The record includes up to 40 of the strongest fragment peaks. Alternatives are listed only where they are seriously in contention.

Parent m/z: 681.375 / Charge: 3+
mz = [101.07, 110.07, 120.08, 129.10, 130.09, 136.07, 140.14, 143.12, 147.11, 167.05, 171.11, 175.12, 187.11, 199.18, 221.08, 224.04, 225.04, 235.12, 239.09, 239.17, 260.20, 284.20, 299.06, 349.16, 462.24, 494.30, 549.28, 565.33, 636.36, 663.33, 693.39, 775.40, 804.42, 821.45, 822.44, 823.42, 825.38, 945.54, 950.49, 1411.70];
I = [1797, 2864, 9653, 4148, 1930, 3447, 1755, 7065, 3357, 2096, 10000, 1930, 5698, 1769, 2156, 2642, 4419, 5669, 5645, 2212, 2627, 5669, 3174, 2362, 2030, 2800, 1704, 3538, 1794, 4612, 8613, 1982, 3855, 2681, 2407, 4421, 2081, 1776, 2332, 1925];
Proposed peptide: VALLPHNLSFEQGAASFLK (confident)
Formula: C95H148N24O26
Backbone bonds with an ion: 13 of 18
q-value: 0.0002
Measured neutral mass: 2041.103 Da
Stretches of unproven order: V1-A2, P5-H6, N7-S9, S16-F17
Peak annotations:
- y1+, 147.11
- y2+, 260.20
- y4+, 494.30
- y5+, 565.33
- y6+, 636.36
- y7+, 693.39
- y8+, 821.45
- y9+, 950.49
- y10++, 549.28
- y13+, 1411.70
- y15++, 823.42
- b2+, 171.11
- b3+, 284.20
- b9+, 945.54
- y1-H2O+, 129.10
- y1-NH3+, 130.09
- y8-NH3+, 804.42
- a2+, 143.12
- PH internal, 235.12
- PHN internal, 349.16
- LPHN internal, 462.24
- Q immonium, 101.07
- H immonium, 110.07
- F immonium, 120.08

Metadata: Digested with trypsin. Measured on Q Exactive HF.